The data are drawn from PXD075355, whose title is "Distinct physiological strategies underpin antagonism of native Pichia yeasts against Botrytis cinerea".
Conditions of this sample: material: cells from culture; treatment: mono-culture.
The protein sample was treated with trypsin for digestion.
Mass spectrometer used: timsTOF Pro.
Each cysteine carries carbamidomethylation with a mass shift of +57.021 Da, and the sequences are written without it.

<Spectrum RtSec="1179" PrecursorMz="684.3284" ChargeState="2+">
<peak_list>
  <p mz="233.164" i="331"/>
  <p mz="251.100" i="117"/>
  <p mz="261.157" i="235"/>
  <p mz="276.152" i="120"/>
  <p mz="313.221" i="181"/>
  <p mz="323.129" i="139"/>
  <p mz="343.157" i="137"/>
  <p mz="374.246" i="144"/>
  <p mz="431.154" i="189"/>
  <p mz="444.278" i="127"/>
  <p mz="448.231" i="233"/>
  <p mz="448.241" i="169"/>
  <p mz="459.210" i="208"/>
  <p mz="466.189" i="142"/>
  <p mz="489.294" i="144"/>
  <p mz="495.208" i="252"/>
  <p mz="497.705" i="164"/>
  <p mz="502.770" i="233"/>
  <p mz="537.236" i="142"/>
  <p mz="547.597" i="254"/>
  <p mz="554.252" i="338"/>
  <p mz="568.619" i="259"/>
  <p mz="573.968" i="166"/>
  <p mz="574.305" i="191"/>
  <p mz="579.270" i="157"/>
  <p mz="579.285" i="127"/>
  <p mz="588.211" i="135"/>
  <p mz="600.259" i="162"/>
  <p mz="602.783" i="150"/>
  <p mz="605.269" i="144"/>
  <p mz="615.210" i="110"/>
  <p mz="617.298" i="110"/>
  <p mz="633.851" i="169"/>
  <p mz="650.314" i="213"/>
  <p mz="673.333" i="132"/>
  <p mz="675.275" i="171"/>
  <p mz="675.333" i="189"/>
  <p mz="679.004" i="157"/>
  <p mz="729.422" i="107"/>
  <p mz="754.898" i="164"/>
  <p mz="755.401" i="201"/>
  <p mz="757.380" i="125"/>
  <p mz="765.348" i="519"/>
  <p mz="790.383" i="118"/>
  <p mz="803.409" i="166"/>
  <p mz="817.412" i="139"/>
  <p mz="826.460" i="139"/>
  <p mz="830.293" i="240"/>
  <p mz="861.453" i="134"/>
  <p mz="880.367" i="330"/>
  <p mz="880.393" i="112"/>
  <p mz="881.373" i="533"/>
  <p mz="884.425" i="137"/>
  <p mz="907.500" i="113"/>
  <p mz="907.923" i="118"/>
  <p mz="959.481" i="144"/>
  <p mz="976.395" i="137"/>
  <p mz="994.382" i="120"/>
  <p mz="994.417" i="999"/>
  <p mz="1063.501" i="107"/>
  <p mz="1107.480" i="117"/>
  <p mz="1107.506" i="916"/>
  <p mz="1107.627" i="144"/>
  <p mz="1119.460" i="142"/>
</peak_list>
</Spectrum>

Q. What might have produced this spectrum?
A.
  FLLNDDAMATEK	very high, 99%

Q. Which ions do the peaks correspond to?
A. a2 = 233.16 | b2 = 261.16 | y2 = 276.15 | b3 = 374.25 | y4 = 448.24 | y9(2+) = 497.71 | y10(2+) = 554.25 | y5 = 579.29 | y6 = 650.31 | precursor-H2O(2+) = 675.33 | y7 = 765.35 | y8 = 880.37 | y9-H2O = 976.40 | y9 = 994.42 | y10 = 1107.51